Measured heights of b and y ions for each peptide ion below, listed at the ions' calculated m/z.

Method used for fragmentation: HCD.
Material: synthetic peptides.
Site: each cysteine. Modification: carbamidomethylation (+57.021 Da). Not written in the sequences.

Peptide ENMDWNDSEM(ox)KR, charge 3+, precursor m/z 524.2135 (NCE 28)
175.119 4 y_1
225.628 2 y_3(2+)
244.093 9 b_2
303.214 1 y_2
333.666 11 y_5(2+)
391.179 10 y_6(2+)
448.201 47 y_7(2+)
450.249 3 y_3
541.240 86 y_8(2+)
579.292 3 y_4
598.754 100 y_9(2+)
664.274 51 y_10(2+)
666.324 9 y_5
721.295 7 y_11(2+)
781.351 7 y_6
895.394 7 y_7

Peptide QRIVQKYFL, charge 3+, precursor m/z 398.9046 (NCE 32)
132.102 57 y_1
143.087 4 b_2(2+)
199.629 4 b_3(2+)
279.170 25 y_2
285.167 83 b_2
313.193 2 b_5(2+)
377.240 3 b_6(2+)
398.251 100 b_3
458.772 17 b_7(2+)
497.319 47 b_4
532.306 15 b_8(2+)
570.329 18 y_4
625.378 90 b_5
698.387 6 y_5
753.473 16 b_6

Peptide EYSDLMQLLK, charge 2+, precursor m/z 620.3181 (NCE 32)
147.113 50 y_1
260.197 43 y_2
293.113 16 b_2
373.281 39 y_3
380.145 1 b_3
495.172 2 b_4
501.340 41 y_4
608.256 1 b_5
632.380 100 y_5
745.464 54 y_6
860.491 42 y_7
947.523 97 y_8
1110.586 4 y_9